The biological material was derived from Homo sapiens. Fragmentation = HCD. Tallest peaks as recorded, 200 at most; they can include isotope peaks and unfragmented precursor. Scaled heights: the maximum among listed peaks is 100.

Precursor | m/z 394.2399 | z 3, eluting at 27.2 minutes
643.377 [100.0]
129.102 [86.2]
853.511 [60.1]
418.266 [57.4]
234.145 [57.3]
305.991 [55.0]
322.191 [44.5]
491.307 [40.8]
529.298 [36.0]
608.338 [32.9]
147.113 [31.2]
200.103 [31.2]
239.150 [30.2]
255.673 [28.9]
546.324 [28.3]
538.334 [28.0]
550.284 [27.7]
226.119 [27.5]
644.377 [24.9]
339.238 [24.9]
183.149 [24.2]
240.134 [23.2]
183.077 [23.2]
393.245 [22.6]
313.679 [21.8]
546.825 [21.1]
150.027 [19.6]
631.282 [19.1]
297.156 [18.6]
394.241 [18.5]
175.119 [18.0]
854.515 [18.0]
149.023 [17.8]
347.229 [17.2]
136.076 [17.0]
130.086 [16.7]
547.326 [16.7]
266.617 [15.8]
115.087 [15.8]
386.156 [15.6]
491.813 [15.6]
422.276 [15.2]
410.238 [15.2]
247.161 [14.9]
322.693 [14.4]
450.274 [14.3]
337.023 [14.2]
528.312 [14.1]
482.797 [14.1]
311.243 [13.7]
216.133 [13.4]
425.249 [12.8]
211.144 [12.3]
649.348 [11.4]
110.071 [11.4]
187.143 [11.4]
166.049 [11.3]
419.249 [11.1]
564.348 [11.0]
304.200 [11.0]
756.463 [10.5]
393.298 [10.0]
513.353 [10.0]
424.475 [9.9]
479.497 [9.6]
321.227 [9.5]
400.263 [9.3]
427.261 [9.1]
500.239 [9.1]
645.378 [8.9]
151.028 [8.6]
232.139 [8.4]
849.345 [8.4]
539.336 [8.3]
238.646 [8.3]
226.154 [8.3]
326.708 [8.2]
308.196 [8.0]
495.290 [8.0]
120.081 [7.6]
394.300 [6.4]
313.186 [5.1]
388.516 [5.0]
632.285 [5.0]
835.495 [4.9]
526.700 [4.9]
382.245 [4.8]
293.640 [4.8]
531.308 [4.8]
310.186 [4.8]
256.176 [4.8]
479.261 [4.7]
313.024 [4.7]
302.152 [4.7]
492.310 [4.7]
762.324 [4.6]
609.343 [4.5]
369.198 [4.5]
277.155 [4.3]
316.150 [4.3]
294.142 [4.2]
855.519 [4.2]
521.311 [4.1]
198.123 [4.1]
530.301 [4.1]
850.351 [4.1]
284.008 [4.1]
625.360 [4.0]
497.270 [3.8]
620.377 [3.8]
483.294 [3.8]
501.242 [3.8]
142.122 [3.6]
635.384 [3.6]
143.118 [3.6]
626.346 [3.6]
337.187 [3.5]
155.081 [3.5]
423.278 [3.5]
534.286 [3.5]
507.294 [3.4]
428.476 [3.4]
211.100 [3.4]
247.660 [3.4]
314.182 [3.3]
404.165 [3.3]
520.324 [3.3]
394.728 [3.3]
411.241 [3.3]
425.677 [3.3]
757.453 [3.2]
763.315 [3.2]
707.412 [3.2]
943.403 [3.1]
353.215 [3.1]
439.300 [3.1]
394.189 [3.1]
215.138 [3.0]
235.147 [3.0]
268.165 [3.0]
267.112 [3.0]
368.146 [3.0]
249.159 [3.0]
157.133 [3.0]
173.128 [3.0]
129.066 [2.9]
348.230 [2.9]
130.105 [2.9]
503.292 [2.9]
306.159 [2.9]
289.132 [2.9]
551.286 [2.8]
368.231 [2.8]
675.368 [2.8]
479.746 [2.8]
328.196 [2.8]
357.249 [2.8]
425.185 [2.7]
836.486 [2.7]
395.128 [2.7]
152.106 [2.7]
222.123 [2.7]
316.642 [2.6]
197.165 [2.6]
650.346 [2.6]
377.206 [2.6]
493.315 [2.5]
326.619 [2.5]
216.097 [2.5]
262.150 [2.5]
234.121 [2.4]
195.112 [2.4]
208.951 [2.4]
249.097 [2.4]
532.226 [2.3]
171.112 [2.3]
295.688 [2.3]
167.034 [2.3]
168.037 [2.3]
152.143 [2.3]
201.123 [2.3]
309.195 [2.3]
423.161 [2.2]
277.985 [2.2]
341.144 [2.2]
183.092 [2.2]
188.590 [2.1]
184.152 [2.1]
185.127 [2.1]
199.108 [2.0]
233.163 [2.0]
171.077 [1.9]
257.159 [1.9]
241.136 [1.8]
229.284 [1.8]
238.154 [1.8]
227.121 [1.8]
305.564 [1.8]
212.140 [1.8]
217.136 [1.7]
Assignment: AQKPLPQALSK (prob. 99%)
Calculated monoisotopic mass: 1179.6976 Da | Protein match: Exosome complex component 10 (EXOSC10, Q01780) | Position in protein: 208-218 | Taxon: Homo sapiens
Matched peaks: 147.11 y1, 234.15 y2, 347.23 y3, 418.27 y4, 546.32 y5, 643.38 y6, 322.19 y6 2+, 756.46 y7, 853.51 y8, 427.26 y8 2+, 491.31 y9 2+, 200.10 b2, 328.20 b3, 425.25 b4, 538.33 b5, 635.38 b6, 129.10 y1-H2O, 130.09 y1-NH3, 216.13 y2-H2O, 201.12 y4-NH3 2+, 528.31 y5-H2O, 529.30 y5-NH3, 626.35 y6-NH3, 313.19 y6-H2O 2+, 313.68 y6-NH3 2+, 835.50 y8-H2O, 836.49 y8-NH3, 482.80 y9-NH3 2+, 183.08 b2-NH3, 310.19 b3-H2O, 520.32 b5-H2O, 521.31 b5-NH3, 309.20 b6-H2O 2+, 394.24 prec 3+, 157.13 int(AL-CO), 183.15 int(PL-CO), 185.13 int(AL), 198.12 int(PQ-CO), 211.14 int(PL), 226.12 int(PQ), 226.15 int(KP), 257.16 int(QK), 297.16 int(PQA), 308.20 int(PLP), 339.24 int(KPL), 410.24 int(LPQA), 497.27 int(PQALS), 507.29 int(PLPQA), 620.38 int(PLPQAL), 130.11 y1-H2O isotope, 184.15 int(PL-CO) isotope, 217.14 y2-H2O isotope, 227.12 int(PQ) isotope, 235.15 y2 isotope, 314.18 y6-NH3 2+ isotope, 322.69 y6 2+ isotope, 348.23 y3 isotope, 411.24 int(LPQA) isotope, 483.29 y9-NH3 2+ isotope, 491.81 y9 2+ isotope, 530.30 y5-NH3 isotope, 539.34 b5 isotope, 547.33 y5 isotope, 644.38 y6 isotope, 645.38 y6 2nd isotope, 854.52 y8 isotope, 855.52 y8 2nd isotope